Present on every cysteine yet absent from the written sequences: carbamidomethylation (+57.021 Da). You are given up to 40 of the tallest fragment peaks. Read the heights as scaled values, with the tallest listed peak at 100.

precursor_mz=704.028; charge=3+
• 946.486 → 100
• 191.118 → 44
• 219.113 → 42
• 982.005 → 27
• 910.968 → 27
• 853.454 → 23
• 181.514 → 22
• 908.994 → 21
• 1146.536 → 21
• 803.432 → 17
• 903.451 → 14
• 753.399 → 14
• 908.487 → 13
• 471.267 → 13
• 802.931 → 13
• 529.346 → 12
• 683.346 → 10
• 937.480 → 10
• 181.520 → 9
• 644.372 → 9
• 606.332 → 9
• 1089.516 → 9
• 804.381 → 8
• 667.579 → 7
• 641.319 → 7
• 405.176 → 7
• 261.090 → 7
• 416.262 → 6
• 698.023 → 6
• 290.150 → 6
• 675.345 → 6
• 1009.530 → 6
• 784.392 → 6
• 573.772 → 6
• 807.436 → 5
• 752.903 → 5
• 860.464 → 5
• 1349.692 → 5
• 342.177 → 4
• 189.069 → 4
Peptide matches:
  FAADTVRPGWTTYDILQR - 0.99
Modified residues: none
Monoisotopic mass: 2109.0643 Da
Bond coverage: 13 of 17
Protein's organism: Chlamydomonas reinhardtii
Order not fixed by the main ion series: P8-W10, L16-R18
Interpreted peaks:
- 191.118: a2
- 219.113: b2
- 290.150: b3
- 405.176: b4
- 416.262: y3
- 529.346: y4
- 644.372: y5
- 675.345: y11++
- 698.023: p-H2O+++
- 753.399: y12++
- 802.931: y13++
- 803.432: y13++ M+1
- 807.436: y6
- 853.454: y14++
- 908.487: y7
- 910.968: y15++
- 937.480: y16-H2O++
- 946.486: y16++
- 982.005: y17++
- 1009.530: y8
- 1349.692: y11

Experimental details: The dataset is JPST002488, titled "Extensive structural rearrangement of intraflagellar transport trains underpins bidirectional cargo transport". The sample derives from Chlamydomonas reinhardtii. Sample details: strain: CC-4422 (dhc1b-3, mt+); genotype: dhc1b-3 temperature-sensitive dynein-2 heavy chain mutant; material: cilia; treatment: 34 °C for 10 hours, in situ DSSO cross-linking; medium: Tris-acetate-phosphate (TAP); extract: DSSO cross-linked peptides, size exclusion chromatography fraction; fraction: SEC C4. Digest: trypsin. Spectra from Orbitrap Eclipse.